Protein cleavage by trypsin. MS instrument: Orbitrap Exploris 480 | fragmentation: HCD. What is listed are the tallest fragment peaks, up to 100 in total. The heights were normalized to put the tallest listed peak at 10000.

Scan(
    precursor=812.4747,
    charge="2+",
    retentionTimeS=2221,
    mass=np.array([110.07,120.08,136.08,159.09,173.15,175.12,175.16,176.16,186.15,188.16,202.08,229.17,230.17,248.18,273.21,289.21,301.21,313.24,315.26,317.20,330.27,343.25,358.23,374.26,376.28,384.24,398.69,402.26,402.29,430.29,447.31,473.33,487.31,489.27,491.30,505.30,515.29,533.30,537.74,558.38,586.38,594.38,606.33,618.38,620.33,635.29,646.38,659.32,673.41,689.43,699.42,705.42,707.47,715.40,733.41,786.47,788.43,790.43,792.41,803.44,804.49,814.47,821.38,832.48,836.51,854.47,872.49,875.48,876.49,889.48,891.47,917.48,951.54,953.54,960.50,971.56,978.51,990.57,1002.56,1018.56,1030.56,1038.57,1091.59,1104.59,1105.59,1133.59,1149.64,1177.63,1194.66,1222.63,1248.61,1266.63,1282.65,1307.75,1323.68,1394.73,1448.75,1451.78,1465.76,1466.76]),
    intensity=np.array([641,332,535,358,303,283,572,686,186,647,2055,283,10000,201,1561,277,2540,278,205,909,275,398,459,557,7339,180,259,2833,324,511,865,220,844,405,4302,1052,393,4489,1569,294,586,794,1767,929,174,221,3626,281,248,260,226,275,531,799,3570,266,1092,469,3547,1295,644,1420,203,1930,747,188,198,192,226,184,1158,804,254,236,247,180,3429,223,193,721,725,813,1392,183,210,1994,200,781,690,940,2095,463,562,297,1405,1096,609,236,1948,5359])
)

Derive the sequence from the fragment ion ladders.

Charge 2+ and m/z 812.4747 put the neutral mass of the precursor at 1622.935 Da.

From the C-terminus, the y series, with water plus one proton (19.018) as its origin:
y1 376.28: +357.26 = K(+229.16)
y2 447.31: +71.03 = A
y3 594.38: +147.07 = F
y4 707.47: +113.09 = L/I
y5 836.51: +129.04 = E
y6 951.54: +115.03 = D
y7 1038.57: +87.03 = S
y ion 1194.66: +156.09 = a gap that fits R, or G + V (order open)
y ion 1307.75: +113.09 = L/I
Last y -> MH+ (whole peptide): 316.19 = S with the terminal +229.16

b fragments, read from the N-terminus, starting with one proton (1.007):
b1 317.20: +316.19 = S with the terminal +229.16
b2 430.29: +113.09 = L/I
b3 487.31: +57.02 = G
b4 586.38: +99.07 = V
b5 673.41: +87.03 = S
b6 788.43: +115.02 = D
b7 917.48: +129.05 = E
b8 1030.56: +113.08 = L/I
b9 1177.63: +147.07 = F
Remaining mass between the last b ion and MH+ - H2O: 428.30 = a gap that fits A + K(+229.16) (order open)

Sequence matched: [+229.1629]-SLGVSDELFAK[+229.1629] (theoretical mass 1622.929 Da). Telling L from I takes more than these masses.

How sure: firm
Explained peaks: intact tag at 230.17; y1 at 376.28; b6 at 788.43; b1 at 317.20; y2 at 447.31; b3 at 487.31; y7 at 1038.57; b7 at 917.48; y3 at 594.38; b9 at 1177.63; y5 at 836.51; b8 at 1030.56; y9 at 1194.66; b4 at 586.38; y4 at 707.47; b2 at 430.29; immonium F at 120.08; a2 at 402.29; y10 at 1307.75; a4 at 558.38; a1 at 289.21; y6 at 951.54; b5 at 673.41; a9 at 1149.64; a8 at 1002.56; a7 at 889.48